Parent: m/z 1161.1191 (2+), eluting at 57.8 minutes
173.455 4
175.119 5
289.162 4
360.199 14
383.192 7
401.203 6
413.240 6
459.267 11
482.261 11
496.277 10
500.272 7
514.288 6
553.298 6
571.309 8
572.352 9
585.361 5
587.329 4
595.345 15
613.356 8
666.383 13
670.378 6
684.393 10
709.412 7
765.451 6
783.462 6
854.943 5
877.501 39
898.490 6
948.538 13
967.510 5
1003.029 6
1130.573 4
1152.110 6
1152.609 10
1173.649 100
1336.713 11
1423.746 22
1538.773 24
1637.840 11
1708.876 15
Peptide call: LGIETVAVDSYPQAPAHLVANR 99%
Monoisotopic mass: 2320.2175 Da
Bond coverage: 16 of 21
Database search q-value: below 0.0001
Species: Sulfurospirillum multivorans
Observed mass: 2320.224 Da
Peak annotations: y_1 = 175.119; y_2 = 289.162; y_3 = 360.199; internal-GIET = 401.203; b_4 = 413.240; y_4 = 459.267; b_5-H2O = 496.277; b_5 = 514.288; y_5 = 572.352; a_6 = 585.361; y_11^2 = 587.329; b_6-H2O = 595.345; b_6 = 613.356; b_7-H2O = 666.383; b_7 = 684.393; y_6 = 709.412; b_8-H2O = 765.451; b_8 = 783.462; y_16^2 = 854.943; y_8 = 877.501; b_9 = 898.490; y_9 = 948.538; b_10-H2O = 967.510; b_11-H2O = 1130.573; precursor-H2O^2 = 1152.110; precursor-NH3^2 = 1152.609; y_11 = 1173.649; y_12 = 1336.713; y_13 = 1423.746; y_14 = 1538.773; y_15 = 1637.840; y_16 = 1708.876

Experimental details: Species in the dataset: Sulfurospirillum multivorans and Sulfurospirillum cavolei NBRC 109482. Experimental condition: material: cells; extract: crude extract, short SDS gel cleanup. Protease for the digest: trypsin. For these measurements the instrument was Orbitrap Fusion and fragmentation was done by HCD.